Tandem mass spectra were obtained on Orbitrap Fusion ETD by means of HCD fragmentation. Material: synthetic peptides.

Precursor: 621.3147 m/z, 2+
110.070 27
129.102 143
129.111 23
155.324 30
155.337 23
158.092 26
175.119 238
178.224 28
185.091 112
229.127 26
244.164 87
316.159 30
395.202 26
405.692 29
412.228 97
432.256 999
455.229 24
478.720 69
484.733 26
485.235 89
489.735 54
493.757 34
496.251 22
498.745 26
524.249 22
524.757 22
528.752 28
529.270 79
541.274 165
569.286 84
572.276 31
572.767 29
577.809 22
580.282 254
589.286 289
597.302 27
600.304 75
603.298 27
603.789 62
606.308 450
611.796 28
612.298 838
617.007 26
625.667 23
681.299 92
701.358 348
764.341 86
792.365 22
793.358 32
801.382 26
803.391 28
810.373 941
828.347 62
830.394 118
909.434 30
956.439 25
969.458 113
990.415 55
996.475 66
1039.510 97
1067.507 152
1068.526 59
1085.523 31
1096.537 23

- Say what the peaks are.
  129.111 -> imm. R, 158.092 -> y1-NH3, 175.119 -> y1, 185.091 -> b2, 229.127 -> y2-NH3, 316.159 -> y3-NH3, 395.202 -> b4-NH3, 405.692 -> b8^2, 412.228 -> b4, 432.256 -> y4, 455.229 -> b9^2, 485.235 -> y9-NH3^2, 489.735 -> b10-H2O^2, 493.757 -> y9^2, 498.745 -> b10^2, 524.249 -> b5-NH3, 529.270 -> y10^2, 541.274 -> b5, 569.286 -> y11-NH3^2, 577.809 -> y11^2, 612.298 -> precursor-H2O^2, 701.358 -> y7, 792.365 -> b8-H2O, 793.358 -> b8-NH3, 810.373 -> b8, 830.394 -> y8, 909.434 -> b9, 969.458 -> y9-NH3, 996.475 -> b10, 1039.510 -> y10-H2O, 1067.507 -> b11, 1068.526 -> b11 M+1

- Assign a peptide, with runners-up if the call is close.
  SPAREPGDVSAR, confident, 99%

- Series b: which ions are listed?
  b2, b4, b5, b8, b9, b10 and b11.

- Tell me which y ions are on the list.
  y1, y4, y7, y8, y9, y10 and y11.

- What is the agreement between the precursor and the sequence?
  We calculate m/z 621.3153, so the error is -0.9 ppm.

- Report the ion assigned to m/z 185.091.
  m/z 185.091: b2, the first 2 residues (SP), charge 1+.